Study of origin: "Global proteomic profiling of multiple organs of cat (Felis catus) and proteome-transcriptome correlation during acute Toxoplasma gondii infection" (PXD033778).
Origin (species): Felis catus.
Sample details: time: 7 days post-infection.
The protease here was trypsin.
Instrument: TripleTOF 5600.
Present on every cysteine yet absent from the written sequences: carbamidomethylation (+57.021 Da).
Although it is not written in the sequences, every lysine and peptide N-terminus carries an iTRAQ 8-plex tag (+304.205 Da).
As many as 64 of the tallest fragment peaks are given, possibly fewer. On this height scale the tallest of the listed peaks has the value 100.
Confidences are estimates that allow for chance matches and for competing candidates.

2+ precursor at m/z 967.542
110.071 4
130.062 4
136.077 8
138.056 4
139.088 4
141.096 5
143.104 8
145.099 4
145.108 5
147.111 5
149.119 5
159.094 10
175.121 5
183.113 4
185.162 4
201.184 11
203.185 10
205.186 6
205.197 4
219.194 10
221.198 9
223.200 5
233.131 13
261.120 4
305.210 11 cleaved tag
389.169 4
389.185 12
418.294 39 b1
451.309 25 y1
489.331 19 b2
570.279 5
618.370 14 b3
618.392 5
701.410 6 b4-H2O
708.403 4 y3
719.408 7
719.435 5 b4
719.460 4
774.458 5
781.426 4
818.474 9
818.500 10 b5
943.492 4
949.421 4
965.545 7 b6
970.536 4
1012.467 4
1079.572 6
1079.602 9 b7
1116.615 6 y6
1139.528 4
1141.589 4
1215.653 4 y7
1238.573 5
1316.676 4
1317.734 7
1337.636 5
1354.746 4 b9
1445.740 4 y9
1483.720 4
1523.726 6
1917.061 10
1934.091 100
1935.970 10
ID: LAETVFNFQEK
Reliability: almost certain
Modifications: only the fixed ones
Explained intensity: 30%
Bonds covered: 10 of 10
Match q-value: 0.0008
Source protein: AAA+ ATPase domain-containing protein (DYNC1H1, A0ABI7XU61)